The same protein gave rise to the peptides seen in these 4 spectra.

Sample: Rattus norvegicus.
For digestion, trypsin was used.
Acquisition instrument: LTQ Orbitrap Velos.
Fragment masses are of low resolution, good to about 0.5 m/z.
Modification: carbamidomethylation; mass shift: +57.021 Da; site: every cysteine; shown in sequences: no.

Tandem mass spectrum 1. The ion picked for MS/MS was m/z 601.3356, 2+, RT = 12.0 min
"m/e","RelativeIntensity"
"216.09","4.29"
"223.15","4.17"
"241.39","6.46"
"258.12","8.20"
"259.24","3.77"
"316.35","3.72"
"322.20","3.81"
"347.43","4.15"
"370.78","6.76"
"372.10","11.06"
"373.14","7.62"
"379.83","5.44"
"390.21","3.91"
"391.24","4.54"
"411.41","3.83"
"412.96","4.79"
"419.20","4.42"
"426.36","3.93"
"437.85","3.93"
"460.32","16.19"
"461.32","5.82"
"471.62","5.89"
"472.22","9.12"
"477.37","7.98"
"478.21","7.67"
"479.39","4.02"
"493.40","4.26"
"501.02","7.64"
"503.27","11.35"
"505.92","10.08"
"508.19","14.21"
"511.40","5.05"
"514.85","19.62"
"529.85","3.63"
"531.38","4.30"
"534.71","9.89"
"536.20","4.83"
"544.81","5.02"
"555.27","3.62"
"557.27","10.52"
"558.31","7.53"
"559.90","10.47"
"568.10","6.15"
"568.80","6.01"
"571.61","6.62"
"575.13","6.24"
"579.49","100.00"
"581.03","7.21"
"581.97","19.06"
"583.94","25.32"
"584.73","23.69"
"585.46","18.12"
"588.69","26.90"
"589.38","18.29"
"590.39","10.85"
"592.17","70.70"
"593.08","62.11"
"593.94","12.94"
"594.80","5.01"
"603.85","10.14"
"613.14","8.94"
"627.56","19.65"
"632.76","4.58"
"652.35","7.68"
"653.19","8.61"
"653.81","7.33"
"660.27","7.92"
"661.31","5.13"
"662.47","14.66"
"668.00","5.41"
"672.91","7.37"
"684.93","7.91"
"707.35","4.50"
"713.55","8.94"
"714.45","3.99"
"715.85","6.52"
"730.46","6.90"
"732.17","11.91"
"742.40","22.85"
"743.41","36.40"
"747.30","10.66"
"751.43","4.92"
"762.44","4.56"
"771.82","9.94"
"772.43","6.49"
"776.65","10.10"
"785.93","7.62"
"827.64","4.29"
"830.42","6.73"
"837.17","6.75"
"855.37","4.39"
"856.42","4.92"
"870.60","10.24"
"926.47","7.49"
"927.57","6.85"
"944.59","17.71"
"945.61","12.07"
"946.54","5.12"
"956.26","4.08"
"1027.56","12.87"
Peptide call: TRNGIAELATR 99%
What each peak is: 592.17 is parent-H2O²⁺ | 742.40 is b7 | 589.38 is y5 | 944.59 is y9 | 460.32 is y4 | 1027.56 is b10 | 945.61 is y9+i | 372.10 is b3 | 258.12 is b2 | 830.42 is y8 | 461.32 is y4+i

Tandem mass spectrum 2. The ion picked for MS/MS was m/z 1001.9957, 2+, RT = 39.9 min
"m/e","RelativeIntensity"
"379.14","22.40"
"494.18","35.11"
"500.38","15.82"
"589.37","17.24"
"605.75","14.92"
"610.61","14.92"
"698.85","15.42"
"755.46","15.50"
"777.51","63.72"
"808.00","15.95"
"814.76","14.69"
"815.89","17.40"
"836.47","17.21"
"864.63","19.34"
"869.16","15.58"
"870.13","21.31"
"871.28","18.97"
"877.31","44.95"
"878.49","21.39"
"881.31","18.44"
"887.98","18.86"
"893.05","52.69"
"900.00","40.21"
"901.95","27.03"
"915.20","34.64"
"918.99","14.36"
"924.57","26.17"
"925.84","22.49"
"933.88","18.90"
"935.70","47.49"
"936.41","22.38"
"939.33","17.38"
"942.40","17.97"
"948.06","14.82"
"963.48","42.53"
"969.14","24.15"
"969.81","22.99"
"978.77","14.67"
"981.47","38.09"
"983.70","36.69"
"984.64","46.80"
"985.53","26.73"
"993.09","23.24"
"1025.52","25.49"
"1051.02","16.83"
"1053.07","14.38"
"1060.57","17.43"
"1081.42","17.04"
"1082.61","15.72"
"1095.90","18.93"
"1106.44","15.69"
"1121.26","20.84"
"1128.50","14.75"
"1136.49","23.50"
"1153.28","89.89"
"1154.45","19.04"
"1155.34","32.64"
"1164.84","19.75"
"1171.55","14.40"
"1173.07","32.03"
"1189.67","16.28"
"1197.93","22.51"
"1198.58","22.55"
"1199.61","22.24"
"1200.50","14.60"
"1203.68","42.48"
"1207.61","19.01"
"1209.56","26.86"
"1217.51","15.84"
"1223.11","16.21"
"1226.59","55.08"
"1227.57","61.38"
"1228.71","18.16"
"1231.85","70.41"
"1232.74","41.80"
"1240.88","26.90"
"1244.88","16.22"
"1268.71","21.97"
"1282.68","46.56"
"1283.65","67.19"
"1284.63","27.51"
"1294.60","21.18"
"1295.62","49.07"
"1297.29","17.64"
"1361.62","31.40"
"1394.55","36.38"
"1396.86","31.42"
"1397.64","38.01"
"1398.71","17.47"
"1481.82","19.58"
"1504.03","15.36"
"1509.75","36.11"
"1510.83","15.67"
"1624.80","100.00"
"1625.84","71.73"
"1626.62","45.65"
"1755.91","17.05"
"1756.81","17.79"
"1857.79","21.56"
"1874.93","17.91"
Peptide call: AFLNCDRYSVGLLDMTK 99%
What each peak is: 1624.80 is b14 | 1625.84 is b14+i | 1283.65 is b11 | 777.51 is y7 | 1226.59 is b10 | 893.05 is y15²⁺ | 1282.68 is y11 | 877.31 is b7 | 963.48 is y9 | 1397.64 is y12 | 1509.75 is b13 | 494.18 is y4 | 1284.63 is b11+i | 1209.56 is b10-NH3 | 993.09 is parent-H2O²⁺ | 1198.58 is a10 | 379.14 is y3 | 878.49 is b7+i | 1756.81 is b15+i | 1398.71 is y12+i | 589.37 is y5-H2O or b5-NH3 | 836.47 is y14²⁺ | 1755.91 is b15 | 1510.83 is b13+i

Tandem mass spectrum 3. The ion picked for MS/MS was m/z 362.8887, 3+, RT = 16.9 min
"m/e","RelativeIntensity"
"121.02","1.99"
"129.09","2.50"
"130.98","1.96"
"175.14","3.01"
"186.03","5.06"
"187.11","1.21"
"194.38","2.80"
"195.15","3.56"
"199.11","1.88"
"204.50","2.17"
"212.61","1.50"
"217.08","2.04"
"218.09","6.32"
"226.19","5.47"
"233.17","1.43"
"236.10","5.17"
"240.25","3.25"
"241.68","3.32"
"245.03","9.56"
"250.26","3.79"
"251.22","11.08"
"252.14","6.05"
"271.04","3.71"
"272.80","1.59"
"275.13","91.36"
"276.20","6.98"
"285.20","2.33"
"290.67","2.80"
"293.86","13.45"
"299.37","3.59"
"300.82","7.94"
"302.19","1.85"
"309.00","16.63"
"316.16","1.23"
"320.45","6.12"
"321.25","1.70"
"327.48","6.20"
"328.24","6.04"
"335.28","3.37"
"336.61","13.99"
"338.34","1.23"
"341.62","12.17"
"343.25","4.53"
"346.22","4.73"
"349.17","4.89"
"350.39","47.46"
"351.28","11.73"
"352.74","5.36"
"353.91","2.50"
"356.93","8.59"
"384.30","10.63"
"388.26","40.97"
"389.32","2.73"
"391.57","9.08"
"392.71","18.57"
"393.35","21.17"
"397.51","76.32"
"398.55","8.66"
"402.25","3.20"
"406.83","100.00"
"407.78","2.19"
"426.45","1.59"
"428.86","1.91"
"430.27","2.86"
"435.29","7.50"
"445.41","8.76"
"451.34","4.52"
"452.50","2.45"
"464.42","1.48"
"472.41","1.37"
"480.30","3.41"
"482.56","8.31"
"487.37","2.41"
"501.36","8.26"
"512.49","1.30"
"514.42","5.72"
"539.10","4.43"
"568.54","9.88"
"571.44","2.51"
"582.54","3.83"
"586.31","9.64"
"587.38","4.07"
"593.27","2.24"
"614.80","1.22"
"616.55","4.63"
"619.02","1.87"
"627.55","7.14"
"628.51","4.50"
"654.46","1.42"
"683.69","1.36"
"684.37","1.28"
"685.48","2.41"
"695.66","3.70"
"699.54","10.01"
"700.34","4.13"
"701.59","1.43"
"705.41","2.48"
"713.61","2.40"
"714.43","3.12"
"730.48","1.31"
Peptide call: GKVVSDLLGAK 99%
What each peak is: 406.83 is b8²⁺ | 275.13 is y3 | 350.39 is b7²⁺ | 388.26 is y4 | 392.71 is y8-H2O²⁺ | 309.00 is y6²⁺ | 293.86 is b6²⁺ | 251.22 is y5²⁺ | 384.30 is b4 | 699.54 is b7 | 586.31 is b6 | 356.93 is parent-H2O³⁺ | 501.36 is y5 | 435.29 is b9²⁺ | 218.09 is y2 | 587.38 is b6+i | 389.32 is y4+i | 285.20 is b3

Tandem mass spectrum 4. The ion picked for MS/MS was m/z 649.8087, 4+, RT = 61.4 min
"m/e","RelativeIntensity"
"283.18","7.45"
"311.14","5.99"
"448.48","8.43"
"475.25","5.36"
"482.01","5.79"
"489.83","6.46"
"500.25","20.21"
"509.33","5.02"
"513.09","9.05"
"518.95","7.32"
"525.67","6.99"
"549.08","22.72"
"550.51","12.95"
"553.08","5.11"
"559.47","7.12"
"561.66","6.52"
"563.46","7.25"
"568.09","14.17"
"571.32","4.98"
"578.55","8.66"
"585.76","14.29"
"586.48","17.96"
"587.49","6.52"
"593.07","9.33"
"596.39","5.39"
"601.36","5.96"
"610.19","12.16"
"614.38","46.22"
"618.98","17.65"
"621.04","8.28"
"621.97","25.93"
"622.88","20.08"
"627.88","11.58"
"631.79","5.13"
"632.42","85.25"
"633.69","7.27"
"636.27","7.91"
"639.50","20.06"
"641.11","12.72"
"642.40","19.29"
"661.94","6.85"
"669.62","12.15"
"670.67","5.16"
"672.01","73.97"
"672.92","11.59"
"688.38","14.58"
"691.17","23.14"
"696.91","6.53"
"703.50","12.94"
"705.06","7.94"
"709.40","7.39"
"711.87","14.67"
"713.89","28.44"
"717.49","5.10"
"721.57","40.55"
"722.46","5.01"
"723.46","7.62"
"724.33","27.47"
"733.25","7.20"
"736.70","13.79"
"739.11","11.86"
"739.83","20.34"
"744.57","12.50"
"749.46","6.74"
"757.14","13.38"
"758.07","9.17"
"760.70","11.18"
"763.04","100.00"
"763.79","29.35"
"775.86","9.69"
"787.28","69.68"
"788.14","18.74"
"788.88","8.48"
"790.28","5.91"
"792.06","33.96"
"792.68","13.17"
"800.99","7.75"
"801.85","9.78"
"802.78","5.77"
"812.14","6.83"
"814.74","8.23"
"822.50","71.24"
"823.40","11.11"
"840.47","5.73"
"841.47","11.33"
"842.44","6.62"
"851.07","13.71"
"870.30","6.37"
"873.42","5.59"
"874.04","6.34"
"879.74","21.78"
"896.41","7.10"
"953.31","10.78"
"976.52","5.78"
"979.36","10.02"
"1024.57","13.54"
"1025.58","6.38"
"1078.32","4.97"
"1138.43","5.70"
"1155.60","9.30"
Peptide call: YFTDLEALAMVTAAFCHDIDHR 99%
What each peak is: 763.04 is y20³⁺ | 672.01 is y11²⁺ | 822.50 is y14²⁺ | 787.28 is y13²⁺ | 721.57 is y12²⁺ | 792.06 is y6 | 713.89 is b13²⁺ | 618.98 is b11-H2O²⁺ | 1024.57 is b9 | 550.51 is y8²⁺ | 610.19 is y16³⁺ | 627.88 is b11²⁺ | 953.31 is b8 | 979.36 is y17²⁺ | 1155.60 is b10 | 448.48 is y11³⁺ | 283.18 is a2 | 749.46 is b14²⁺ | 1025.58 is b9+i | 311.14 is b2 | 840.47 is b7

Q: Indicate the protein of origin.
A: Phosphodiesterase (Pde6a, D3Z8C9).

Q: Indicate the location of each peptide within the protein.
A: GKVVSDLLGAK (30-40), TRNGIAELATR (101-111), AFLNCDRYSVGLLDMTK (268-284), YFTDLEALAMVTAAFCHDIDHR (583-604).

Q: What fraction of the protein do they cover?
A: 7% (61 of 860 residues).